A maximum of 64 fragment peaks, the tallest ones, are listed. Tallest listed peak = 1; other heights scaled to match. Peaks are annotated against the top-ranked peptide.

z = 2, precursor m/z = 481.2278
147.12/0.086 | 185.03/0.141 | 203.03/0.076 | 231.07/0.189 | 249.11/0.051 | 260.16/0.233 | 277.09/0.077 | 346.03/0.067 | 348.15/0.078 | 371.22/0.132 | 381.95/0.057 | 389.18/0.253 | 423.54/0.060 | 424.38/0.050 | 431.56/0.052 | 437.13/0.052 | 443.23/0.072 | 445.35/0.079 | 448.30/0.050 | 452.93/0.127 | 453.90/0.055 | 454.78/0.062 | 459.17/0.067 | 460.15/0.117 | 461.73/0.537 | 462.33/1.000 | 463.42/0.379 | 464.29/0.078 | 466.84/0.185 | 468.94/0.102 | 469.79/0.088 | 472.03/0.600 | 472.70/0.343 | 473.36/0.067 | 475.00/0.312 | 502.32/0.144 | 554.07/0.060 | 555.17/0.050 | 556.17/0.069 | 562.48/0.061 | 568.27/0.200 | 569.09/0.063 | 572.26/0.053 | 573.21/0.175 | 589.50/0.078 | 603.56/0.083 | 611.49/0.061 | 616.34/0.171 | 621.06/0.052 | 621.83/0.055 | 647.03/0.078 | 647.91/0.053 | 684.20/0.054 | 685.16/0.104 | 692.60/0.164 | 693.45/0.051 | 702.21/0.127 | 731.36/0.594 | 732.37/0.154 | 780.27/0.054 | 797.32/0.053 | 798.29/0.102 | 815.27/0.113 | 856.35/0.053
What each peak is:
472.03  parent-H2O++
731.36  y6
389.18  y3
260.16  y2
231.07  b2
573.21  b5
616.34  y5
732.37  y6 isotope
502.32  y4
371.22  y3-H2O
702.21  b6
460.15  b4
815.27  b7
685.16  b6-NH3
798.29  b7-NH3
147.12  y1
203.03  a2
556.17  b5-NH3
346.03  b3
684.20  b6-H2O
797.32  b7-H2O
Leading candidate: DDDNLELK
Assignment confidence: 99%
Lower-ranked matches: nothing close
PTMs: none; Cleavages seen: 6 of 7; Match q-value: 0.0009; Precursor neutral mass: 960.441 Da; Specificity: one end was not made by the enzyme; Order not shown by the fragments: none

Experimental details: Experimental condition: run type: standard; material: synthetic tryptic peptide pool. Acquisition: CID on Orbitrap Fusion ETD. MS2 resolution: low (0.5 m/z tolerance). No biological sample was used; the peptides were synthesised.